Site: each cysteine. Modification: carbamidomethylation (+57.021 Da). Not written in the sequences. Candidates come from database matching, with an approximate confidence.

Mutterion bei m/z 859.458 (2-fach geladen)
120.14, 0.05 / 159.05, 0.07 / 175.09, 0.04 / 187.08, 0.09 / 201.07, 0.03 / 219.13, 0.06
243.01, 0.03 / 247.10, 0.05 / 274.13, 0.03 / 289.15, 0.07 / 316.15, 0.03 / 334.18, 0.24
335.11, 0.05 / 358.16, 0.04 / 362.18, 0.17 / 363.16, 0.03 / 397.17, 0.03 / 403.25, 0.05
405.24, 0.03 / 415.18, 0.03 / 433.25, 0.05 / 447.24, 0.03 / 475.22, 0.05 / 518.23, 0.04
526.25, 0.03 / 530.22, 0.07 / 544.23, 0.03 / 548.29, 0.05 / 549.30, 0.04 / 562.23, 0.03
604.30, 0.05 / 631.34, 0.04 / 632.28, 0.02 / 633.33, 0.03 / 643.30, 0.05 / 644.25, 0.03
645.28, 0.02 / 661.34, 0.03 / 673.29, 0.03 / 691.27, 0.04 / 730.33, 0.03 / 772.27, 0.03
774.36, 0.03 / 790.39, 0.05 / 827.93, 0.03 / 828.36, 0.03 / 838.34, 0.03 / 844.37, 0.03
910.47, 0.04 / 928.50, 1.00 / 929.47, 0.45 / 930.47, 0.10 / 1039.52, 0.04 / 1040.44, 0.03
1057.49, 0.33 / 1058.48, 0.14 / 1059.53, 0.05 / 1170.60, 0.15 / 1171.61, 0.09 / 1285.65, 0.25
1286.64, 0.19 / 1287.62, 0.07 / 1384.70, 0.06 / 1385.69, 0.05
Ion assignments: 175.09 y1, 274.13 y2, 316.15 b3-18, 334.18 b3, 403.25 y3, 405.24 a4, 415.18 b4-18, 433.25 b4, 518.23 y4, 530.22 b5-18, 548.29 b5, 631.34 y5, 633.33 a6, 661.34 b6, 730.33 y6, 774.36 y13^2, 790.39 b7, 910.47 y8-18, 928.50 y8, 929.47 y8 13C, 1039.52 y9-18, 1057.49 y9, 1058.48 y9 13C, 1170.60 y10, 1171.61 y10 13C, 1285.65 y11, 1286.64 y11 13C, 1384.70 y12, 1385.69 y12 13C
Top hit: AVYVDLEPTVIDEVR
Conf.: confident, 99%
Competing matches: none
Modifications: none
Chemical formula: C77H124N18O26
Calculated monoisotopic mass: 1716.8934 Da
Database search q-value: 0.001
Order not fixed by the main ion series: A1-V2, P8-T9

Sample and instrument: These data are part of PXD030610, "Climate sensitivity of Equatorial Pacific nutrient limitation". Recorded for this sample: organism: marine plankton community; material: filtered near-surface seawater particles. The peptides come from proteins digested with trypsin. Acquisition: HCD on Orbitrap Fusion. Low-resolution MS/MS; allow 0.5 m/z on fragment masses.